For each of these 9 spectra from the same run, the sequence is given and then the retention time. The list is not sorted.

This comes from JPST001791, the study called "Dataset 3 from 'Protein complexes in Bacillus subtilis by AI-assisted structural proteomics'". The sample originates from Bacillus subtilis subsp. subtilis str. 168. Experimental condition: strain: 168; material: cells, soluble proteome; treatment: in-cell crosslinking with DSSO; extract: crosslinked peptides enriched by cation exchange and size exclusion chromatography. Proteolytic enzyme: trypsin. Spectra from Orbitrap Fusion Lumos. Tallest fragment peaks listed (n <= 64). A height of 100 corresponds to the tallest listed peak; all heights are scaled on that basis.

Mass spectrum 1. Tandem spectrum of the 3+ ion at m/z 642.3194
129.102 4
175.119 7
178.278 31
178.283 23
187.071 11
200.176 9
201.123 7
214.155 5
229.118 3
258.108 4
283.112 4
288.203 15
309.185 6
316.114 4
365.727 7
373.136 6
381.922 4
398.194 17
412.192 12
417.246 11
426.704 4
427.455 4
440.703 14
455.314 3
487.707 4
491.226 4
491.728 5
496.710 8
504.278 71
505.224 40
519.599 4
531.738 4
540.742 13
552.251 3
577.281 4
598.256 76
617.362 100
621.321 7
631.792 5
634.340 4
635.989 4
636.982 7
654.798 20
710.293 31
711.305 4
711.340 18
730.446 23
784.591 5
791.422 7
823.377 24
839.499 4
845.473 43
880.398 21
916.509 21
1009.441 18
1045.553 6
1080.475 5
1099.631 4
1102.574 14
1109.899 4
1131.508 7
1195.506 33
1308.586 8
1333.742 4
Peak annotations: 175.12: y1 +R; 288.20: y2 +L; 417.25: y3 +E; 504.28: y4 +S; 617.36: y5 +L; 309.19: y5++; 730.45: y6 +I; 365.73: y6++; 845.47: y7 +D; 916.51: y8 +A; 1045.55: y9 +E; 1102.57: y10 +G; 710.29: b5; 823.38: b6 +I; 412.19: b6++; 880.40: b7 +G; 440.70: b7++; 1009.44: b8 +E; 505.22: b8++; 1080.48: b9 +A; 540.74: b9++; 1195.51: b10 +D; 598.26: b10++; 1308.59: b11 +I; 654.80: b11++; 711.34: b12++ +L; 496.71: b8-NH3++; 531.74: b9-H2O++; 1131.51: b10-CH4SO; 283.11: a2; 187.07: int(GE); 201.12: int(LS); 229.12: int(DI); 258.11: int(GEA); 316.11: int(EAD); 373.14: int(GEAD)
Possible peptides: {"M[+15.9949]YRENIGEADILSELR": "99%"}
tR = 46.7 min

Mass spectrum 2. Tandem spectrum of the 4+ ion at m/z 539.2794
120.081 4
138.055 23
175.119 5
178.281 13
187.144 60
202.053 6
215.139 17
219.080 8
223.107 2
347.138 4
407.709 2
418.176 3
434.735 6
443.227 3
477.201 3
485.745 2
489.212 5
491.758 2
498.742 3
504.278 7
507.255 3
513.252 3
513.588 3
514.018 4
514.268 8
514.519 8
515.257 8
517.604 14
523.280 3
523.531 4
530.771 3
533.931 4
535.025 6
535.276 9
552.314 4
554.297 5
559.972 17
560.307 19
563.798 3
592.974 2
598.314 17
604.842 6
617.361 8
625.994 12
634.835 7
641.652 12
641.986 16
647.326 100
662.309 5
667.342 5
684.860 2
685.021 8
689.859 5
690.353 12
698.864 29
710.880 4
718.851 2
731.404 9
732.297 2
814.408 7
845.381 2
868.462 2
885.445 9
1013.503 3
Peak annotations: 175.12: y1 +R; 504.28: y4 +ETV; 617.36: y5 +I; 731.40: y6 +N; 868.46: y7 +H; 434.74: y7++; 491.76: y8++ +N; 604.84: y10++ +IL; 710.88: y12++ +PD; 559.97: y14+++ +TR; 598.31: y15+++ +D; 647.33: y16+++ +M[+15.9949]; 485.75: y16++++; 685.02: y17+++ +L; 514.02: y17++++; 215.14: b2 +TL; 477.20: b4 +M[+15.9949]D; 513.25: b13+++; 187.14: a2; 523.28: prec-CH4SO++++; 535.03: prec-NH3++++; 690.35: int(PDILNH); 513.59: b13+++ 13C; 514.27: y17++++ 13C; 514.52: y17++++ 13C2; 523.53: prec-CH4SO++++ 13C; 535.28: prec-NH3++++ 13C; 560.31: y14+++ 13C
Possible peptides: {"TLM[+15.9949]DTRPDILNHNIETVR": "99%"}
tR = 28.7 min

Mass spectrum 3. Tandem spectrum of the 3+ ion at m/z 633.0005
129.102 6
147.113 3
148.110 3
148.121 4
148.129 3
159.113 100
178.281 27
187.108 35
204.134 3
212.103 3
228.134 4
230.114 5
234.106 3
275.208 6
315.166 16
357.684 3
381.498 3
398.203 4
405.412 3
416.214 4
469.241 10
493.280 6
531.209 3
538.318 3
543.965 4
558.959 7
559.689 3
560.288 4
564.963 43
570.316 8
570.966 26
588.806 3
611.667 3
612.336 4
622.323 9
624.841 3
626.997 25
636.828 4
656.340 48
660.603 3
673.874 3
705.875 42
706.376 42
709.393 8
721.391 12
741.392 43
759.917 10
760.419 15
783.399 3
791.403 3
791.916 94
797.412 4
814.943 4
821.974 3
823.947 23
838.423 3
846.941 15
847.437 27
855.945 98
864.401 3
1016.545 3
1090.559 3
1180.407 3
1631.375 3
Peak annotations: 147.11: y1 +K; 275.21: y2 +K; 493.28: y4 +AM[+15.9949]; 622.32: y5 +E; 721.39: y6 +V; 570.32: y9++ +RYV; 656.34: y11++ +GD; 705.88: y12++ +V; 741.39: y13++ +A; 791.92: y14++ +T; 855.95: y15++ +Q; 570.97: y15+++; 187.11: b2 +SV; 315.17: b3 +Q; 416.21: b4 +T; 588.81: b11++; 129.10: y1-H2O; 538.32: y9-CH4SO++; 673.87: y12-CH4SO++; 709.39: y13-CH4SO++; 759.92: y14-CH4SO++; 783.40: y14-NH3++; 823.95: y15-CH4SO++; 846.94: y15-H2O++; 847.44: y15-NH3++; 398.20: b4-H2O; 469.24: b5-H2O; 159.11: a2; 611.67: prec-CH4SO+++; 627.00: prec-H2O+++; 212.10: int(QT-H2O); 228.13: int(VQ); 230.11: int(QT); 706.38: y12++ 13C; 760.42: y14-CH4SO++ 13C
Possible peptides: {"SVQTAVGDRYVVEAM[+15.9949]KK": "99%"}
tR = 18.1 min

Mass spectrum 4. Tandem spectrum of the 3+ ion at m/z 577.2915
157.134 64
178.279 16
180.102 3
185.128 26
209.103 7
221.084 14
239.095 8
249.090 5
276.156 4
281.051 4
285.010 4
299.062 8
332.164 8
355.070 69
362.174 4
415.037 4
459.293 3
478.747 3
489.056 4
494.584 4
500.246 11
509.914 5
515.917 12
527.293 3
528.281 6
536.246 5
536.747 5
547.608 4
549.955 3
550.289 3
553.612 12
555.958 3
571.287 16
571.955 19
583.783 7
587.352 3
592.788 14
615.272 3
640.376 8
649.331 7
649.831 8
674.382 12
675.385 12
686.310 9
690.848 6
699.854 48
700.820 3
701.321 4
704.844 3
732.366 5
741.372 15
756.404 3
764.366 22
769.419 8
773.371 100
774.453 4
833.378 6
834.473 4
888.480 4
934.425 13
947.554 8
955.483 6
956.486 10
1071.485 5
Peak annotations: 276.16: y2 +EK; 500.25: y4 +SH; 615.27: y5 +D; 686.31: y6 +A; 833.38: y7 +F; 934.43: y8 +T; 1071.49: y9 +H; 536.25: y9++; 592.79: y10++ +L; 649.33: y11++ +L; 699.85: y12++ +T; 773.37: y13++ +M[+15.9949]; 515.92: y13+++; 553.61: y14+++ +L; 185.13: b2 +AL; 332.16: b3 +M[+15.9949]; 583.78: y10-H2O++; 690.85: y12-H2O++; 741.37: y13-CH4SO++; 764.37: y13-H2O++; 528.28: b5-H2O; 157.13: a2; 555.96: prec-CH4SO+++; 571.29: prec-H2O+++; 249.09: int(M[+15.9949]T); 362.17: int(LM[+15.9949]T); 536.75: y9++ 13C; 649.83: y11++ 13C
Possible peptides: {"ALM[+15.9949]TLLHTFADSHEK": "99%"}
tR = 29.4 min

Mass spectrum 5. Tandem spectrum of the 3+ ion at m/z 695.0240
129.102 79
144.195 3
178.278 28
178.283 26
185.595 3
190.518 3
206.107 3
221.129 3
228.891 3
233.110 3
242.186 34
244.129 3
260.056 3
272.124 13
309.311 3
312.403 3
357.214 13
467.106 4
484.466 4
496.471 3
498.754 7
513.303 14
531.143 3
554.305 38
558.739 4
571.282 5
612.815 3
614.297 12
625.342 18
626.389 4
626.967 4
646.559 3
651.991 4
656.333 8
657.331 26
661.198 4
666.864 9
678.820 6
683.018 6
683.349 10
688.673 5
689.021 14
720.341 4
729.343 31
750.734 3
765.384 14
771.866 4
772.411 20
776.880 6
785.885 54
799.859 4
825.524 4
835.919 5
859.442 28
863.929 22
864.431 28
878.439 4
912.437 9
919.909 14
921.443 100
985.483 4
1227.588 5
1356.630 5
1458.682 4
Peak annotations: 554.31: y6; 625.34: y7 +A; 772.41: y8 +F; 859.44: y9 +S; 498.75: y10++ +H; 1227.59: y13 +SGS; 614.30: y13++; 1356.63: y14 +E; 678.82: y14++; 729.34: y15++ +T; 785.89: y16++ +L; 863.93: y18++ +GV; 921.44: y19++ +D; 985.48: y20++ +K; 657.33: y20+++; 242.19: b2 +LK; 357.21: b3 +D; 513.30: b5 +GV; 626.39: b6 +L; 612.82: b12++; 656.33: b13++ +S; 765.38: b15++ +FA; 720.34: y15-H2O++; 776.88: y16-H2O++; 912.44: y19-H2O++; 689.02: prec-H2O+++; 244.13: int(KD); 272.12: int(DGV); 864.43: y18++ 13C
Possible peptides: {"LKDGVLTESGSHSFAPGAGPR": "99%"}
tR = 20.4 min

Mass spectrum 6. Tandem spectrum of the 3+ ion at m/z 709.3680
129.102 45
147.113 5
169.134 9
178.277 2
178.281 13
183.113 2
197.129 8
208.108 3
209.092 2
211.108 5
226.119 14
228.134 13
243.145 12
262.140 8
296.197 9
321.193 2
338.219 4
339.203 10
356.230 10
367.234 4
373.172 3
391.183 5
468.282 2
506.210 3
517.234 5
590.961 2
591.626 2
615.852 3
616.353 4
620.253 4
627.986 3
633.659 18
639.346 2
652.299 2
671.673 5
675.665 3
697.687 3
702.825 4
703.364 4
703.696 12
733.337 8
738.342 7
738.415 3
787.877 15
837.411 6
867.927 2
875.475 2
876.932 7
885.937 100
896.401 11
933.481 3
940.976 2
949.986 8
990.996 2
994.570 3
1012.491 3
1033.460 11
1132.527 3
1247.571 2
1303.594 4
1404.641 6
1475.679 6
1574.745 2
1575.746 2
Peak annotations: 147.11: y1 +K; 262.14: y2 +D; 391.18: y3 +E; 506.21: y4 +D; 620.25: y5 +N; 733.34: y6 +L; 896.40: y7 +Y; 1033.46: y8 +H; 517.23: y8++; 1132.53: y9 +V; 1303.59: y11 +GN; 652.30: y11++; 1404.64: y12 +T; 702.83: y12++; 1475.68: y13 +A; 738.34: y13++; 1574.75: y14 +V; 787.88: y14++; 837.41: y15++ +V; 885.94: y16++ +P; 590.96: y16+++; 949.99: y17++ +K; 633.66: y17+++; 671.67: y18+++ +N; 228.13: b2 +LN; 356.23: b3 +K; 994.57: b10; 615.85: b12++ +VH; 129.10: y1-H2O; 373.17: y3-H2O; 876.93: y16-H2O++; 940.98: y17-H2O++; 211.11: b2-NH3; 338.22: b3-H2O; 339.20: b3-NH3; 703.36: prec-H2O+++; 703.70: prec-NH3+++; 169.13: int(PV-CO); 197.13: int(PV); 243.15: int(NK); 296.20: int(PVV); 367.23: int(PVVA); 468.28: int(PVVAT); 616.35: b12++ 13C; 1575.75: y14 13C
Possible peptides: {"LNKPVVATGNVHYLNDEDK": "99%"}
tR = 19.6 min

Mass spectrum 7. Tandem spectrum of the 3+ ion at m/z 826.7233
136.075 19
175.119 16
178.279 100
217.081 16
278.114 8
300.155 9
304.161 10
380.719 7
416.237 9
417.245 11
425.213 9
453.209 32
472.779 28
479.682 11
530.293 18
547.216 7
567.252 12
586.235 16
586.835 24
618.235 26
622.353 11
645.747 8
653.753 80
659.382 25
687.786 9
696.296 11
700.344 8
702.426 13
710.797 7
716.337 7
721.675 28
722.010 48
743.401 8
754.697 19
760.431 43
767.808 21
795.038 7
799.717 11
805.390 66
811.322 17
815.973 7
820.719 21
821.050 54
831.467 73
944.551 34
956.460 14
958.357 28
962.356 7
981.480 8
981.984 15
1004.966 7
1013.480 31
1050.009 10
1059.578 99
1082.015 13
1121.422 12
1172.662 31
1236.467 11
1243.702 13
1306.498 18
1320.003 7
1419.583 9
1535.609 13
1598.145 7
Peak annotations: 175.12: y1 +R; 304.16: y2 +E; 417.25: y3 +L; 659.38: y5 +NK; 760.43: y6 +T; 380.72: y6++; 831.47: y7 +A; 416.24: y7++; 944.55: y8 +L; 472.78: y8++; 1059.58: y9 +D; 530.29: y9++; 1172.66: y10 +I; 586.84: y10++; 1243.70: y11 +A; 622.35: y11++; 956.46: y16++; 1013.48: y17++ +N; 1082.02: y18++ +H; 721.68: y18+++; 754.70: y19+++ +V; 217.08: b2 +SE; 453.21: b4 +VH; 567.25: b5 +N; 696.30: b6 +E; 811.32: b7 +D; 958.36: b8 +M[+15.9949]; 479.68: b8++; 1121.42: b9 +Y; 618.24: b10++ +N; 1306.50: b11 +A; 653.75: b11++; 1419.58: b12 +I; 767.81: b13++ +D; 743.40: y6-NH3; 981.48: y17-CH4SO++; 1004.97: y17-NH3++; 1050.01: y18-CH4SO++; 425.21: a4; 805.39: prec-CH4SO+++; 820.72: prec-H2O+++; 821.05: prec-NH3+++; 278.11: int(YN); 300.16: int(AID); 136.08: Imm-Y; 722.01: y18+++ 13C; 981.98: y17-CH4SO++ 13C
Possible peptides: {"SEVHNEDM[+15.9949]YNAIDLATNKLER": "99%"}
tR = 32.6 min

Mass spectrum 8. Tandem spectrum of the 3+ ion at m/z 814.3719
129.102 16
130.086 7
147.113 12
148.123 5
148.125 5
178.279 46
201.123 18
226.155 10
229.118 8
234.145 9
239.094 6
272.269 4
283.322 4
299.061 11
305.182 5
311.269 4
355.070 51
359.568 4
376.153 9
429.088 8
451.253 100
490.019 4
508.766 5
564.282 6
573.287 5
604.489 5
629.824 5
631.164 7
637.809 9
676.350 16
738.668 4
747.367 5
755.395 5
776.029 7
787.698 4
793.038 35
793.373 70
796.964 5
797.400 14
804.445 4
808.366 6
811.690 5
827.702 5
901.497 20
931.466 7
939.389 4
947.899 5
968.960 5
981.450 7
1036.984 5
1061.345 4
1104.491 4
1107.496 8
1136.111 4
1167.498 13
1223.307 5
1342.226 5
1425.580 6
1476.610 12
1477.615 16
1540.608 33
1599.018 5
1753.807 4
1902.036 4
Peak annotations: 147.11: y1 +K; 234.15: y2 +S; 305.18: y3 +A; 676.35: y6 +EIE; 804.45: y7 +K; 901.50: y8 +P; 451.25: y8++; 508.77: y9++ +D; 573.29: y10++ +E; 637.81: y11++ +E; 968.96: y16++; 776.03: y19+++ +IM[+15.9949]E; 229.12: b2 +DI; 376.15: b3 +M[+15.9949]; 939.39: b7; 1167.50: b9 +LD; 1425.58: b11 +EE; 1540.61: b12 +D; 947.90: b15++ +PKE; 1104.49: b18++ +IEA; 129.10: y1-H2O; 130.09: y1-NH3; 564.28: y10-H2O++; 1476.61: b12-CH4SO; 201.12: a2; 793.04: prec-CH4SO+++; 808.37: prec-H2O+++; 226.16: int(PK); 793.37: prec-CH4SO+++ 13C; 1477.62: b12-CH4SO 13C
Possible peptides: {"DIM[+15.9949]EYRDLDEEDPKEIEASK": "99%"}
tR = 30.0 min

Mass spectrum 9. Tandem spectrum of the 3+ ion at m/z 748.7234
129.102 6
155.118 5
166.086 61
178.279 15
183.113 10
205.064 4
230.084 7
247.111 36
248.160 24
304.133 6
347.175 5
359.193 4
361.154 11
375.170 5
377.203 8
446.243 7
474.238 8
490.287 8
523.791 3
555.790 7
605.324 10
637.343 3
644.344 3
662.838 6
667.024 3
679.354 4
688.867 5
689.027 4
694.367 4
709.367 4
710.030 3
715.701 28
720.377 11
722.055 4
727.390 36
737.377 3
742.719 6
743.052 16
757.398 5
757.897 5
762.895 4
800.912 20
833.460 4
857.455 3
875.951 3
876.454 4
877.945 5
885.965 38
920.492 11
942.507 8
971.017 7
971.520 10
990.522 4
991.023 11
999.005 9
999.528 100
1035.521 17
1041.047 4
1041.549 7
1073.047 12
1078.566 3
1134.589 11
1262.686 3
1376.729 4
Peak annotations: 248.16: y2 +TK; 377.20: y3 +E; 490.29: y4 +I; 720.38: y6 +TE; 833.46: y7 +L; 920.49: y8 +S; 1035.52: y9 +D; 1134.59: y10 +V; 1262.69: y11 +K; 1376.73: y12 +N; 688.87: y12++; 757.40: y13++ +H; 800.91: y14++ +S; 857.46: y15++ +I; 885.97: y16++ +G; 942.51: y17++ +I; 971.02: y18++ +G; 999.53: y19++ +G; 1073.05: y20++ +M[+15.9949]; 715.70: y20+++; 247.11: b2 +VM[+15.9949]; 304.13: b3 +G; 361.15: b4 +G; 474.24: b5 +I; 644.34: b7 +GI; 555.79: b11++; 605.32: b12++ +V; 662.84: b13++ +D; 762.90: b15++ +SL; 877.95: b17++ +TE; 999.01: b19++ +IE; 129.10: y1-H2O; 359.19: y3-H2O; 990.52: y19-H2O++; 991.02: y19-NH3++; 1041.05: y20-CH4SO++; 183.11: b2-CH4SO; 446.24: a5; 727.39: prec-CH4SO+++; 742.72: prec-H2O+++; 743.05: prec-NH3+++; 205.06: int(M[+15.9949]G); 375.17: int(M[+15.9949]GGI); 757.90: y13++ 13C; 971.52: y18++ 13C; 1041.55: y20-CH4SO++ 13C
Possible peptides: {"VM[+15.9949]GGIGISHNKVDSLTEIETK": "99%"}
tR = 26.6 min